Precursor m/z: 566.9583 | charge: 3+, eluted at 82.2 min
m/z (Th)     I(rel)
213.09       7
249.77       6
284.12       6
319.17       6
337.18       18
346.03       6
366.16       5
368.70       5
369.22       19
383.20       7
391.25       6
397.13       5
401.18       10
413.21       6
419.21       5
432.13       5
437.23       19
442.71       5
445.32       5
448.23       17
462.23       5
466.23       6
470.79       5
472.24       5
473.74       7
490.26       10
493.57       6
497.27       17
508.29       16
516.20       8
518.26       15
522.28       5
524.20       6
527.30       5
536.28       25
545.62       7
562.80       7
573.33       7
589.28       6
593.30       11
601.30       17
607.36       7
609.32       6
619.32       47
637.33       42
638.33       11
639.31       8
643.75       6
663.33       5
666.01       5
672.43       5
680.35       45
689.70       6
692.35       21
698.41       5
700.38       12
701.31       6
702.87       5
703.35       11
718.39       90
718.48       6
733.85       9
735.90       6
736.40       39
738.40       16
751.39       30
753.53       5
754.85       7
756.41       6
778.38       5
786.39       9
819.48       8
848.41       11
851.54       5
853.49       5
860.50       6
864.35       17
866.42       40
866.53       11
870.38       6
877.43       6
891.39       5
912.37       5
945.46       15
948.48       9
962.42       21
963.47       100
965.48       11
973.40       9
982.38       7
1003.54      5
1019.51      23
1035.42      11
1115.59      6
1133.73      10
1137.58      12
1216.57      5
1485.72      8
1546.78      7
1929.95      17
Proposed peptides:
1. EAVHVTVPDAITEW(kyn)K [90%]
Calculated mass: 1697.8625 Da
Intensity explained: 50%
Bonds covered: 9 of 14
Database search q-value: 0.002
Protein: Alpha-2-macroglobulin-like protein 1 (A2ML1, A8K2U0)
Location: 750-764
Organism: Homo sapiens
Neutral mass: 1697.853 Da
Order not fixed by the main ion series: E1-V3, H4-V5, I11-T12, W14-K15
Annotated peaks:
internal PD	213.09
internal PDA	284.12
b6++	319.17
y2	337.18
b7++	368.70
b4-H2O	419.21
y3	466.23
a5	508.29
b5-H2O	518.26
b5	536.28
b6-H2O	619.32
b6	637.33
y5-NH3	663.33
y5	680.35
y12++	700.38
b7-H2O	718.39
b7	736.40
y6	751.39
y7-H2O	848.41
y7	866.42
y8-H2O	945.46
b9	948.48
y8	963.47
b10	1019.51

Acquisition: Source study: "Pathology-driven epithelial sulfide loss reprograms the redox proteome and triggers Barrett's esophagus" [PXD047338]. Species of origin: Homo sapiens. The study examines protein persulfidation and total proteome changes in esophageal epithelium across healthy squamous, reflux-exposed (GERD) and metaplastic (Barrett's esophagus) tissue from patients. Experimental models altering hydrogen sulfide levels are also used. Biopsies lysed in HEN buffer with NBF-Cl; persulfidated proteins enriched (dimedone-based switch) or total proteome after methanol/chloroform precipitation; trypsin digestion, HLB desalting; nanoLC C18 gradient, timsTOF Pro 2 PASEF DDA; PEAKS Online. Sample conditions: material: esophageal biopsy. The protein sample was treated with trypsin for digestion. Note that the instrument was timsTOF Pro 2.